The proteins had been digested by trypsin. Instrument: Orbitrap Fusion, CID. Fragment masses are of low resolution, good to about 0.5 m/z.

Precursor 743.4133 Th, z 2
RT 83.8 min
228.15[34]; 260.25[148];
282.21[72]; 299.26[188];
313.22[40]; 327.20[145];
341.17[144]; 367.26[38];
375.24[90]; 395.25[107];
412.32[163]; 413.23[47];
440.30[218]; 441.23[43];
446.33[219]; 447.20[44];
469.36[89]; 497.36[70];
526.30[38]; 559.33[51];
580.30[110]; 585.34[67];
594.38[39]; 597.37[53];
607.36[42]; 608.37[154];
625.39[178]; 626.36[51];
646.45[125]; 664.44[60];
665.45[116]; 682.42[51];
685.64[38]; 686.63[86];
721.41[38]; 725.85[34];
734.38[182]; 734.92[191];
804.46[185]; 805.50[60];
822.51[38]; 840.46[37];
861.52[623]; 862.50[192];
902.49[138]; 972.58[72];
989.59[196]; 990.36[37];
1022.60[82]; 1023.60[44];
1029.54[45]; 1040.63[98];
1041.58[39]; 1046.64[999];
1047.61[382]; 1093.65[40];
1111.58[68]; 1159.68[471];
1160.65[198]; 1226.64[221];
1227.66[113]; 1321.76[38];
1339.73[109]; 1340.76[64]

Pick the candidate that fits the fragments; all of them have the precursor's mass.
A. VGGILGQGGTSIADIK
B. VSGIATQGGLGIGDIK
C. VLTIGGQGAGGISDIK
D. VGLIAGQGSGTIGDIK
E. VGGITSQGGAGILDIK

It is A, VGGILGQGGTSIADIK.

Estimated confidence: 0.99
Ions assigned: 260.25 y(2), 375.24 y(3), 446.33 y(4), 559.33 y(5), 646.45 y(6), 804.46 y(8), 861.52 y(9), 989.59 y(10), 1046.64 y(11), 1159.68 y(12), 580.30 y(12)^2, 327.20 b(4), 440.30 b(5), 497.36 b(6), 625.39 b(7), 682.42 b(8), 840.46 b(10), 1040.63 b(12), 1111.58 b(13), 1226.64 b(14), 1339.73 b(15), 972.58 y(10)-17, 1029.54 y(11)-17, 607.36 b(7)-18, 608.37 b(7)-17, 664.44 b(8)-18, 721.41 b(9)-18, 822.51 b(10)-18, 1022.60 b(12)-18, 1093.65 b(13)-18, 1321.76 b(15)-18, 299.26 a(4), 412.32 a(5), 469.36 a(6), 597.37 a(7), 665.45 b(8)-17 or y(14)^2, 734.38 parent-18^2, 441.23 b(5) 13C, 447.20 y(4) 13C, 626.36 b(7) 13C, 805.50 y(8) 13C, 862.50 y(9) 13C, 1041.58 b(12) 13C, 1047.61 y(11) 13C, 1160.65 y(12) 13C, 1227.66 b(14) 13C, 1340.76 b(15) 13C